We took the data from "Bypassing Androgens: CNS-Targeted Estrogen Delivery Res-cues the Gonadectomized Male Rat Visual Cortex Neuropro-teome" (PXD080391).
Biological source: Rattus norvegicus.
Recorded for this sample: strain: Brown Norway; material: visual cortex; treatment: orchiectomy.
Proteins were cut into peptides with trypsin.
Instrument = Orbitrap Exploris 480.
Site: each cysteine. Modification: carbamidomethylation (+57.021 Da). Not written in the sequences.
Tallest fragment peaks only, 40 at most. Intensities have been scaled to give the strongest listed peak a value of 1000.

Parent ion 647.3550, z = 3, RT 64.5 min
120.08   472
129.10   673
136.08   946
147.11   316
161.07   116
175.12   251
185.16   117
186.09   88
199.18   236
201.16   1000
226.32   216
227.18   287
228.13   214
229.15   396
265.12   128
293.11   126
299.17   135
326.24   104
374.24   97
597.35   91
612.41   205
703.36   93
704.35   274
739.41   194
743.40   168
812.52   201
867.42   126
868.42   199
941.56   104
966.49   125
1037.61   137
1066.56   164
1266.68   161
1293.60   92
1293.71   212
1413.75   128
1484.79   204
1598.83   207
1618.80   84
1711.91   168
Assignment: KVINAFDDGLKHLDNLK 90%
PTMs: none
Monoisotopic mass: 1939.0527 Da
Mass error: -4.9 ppm
Backbone bonds with an ion: 5 of 16
Precursor neutral mass: 1939.043 Da
Annotated peaks:
* 129.10 = y1-H2O
* 120.08 = imm(F)
* 147.11 = y1
* 739.41 = y6
* 743.40 = y13++
* 1037.61 = y9
* 374.24 = y3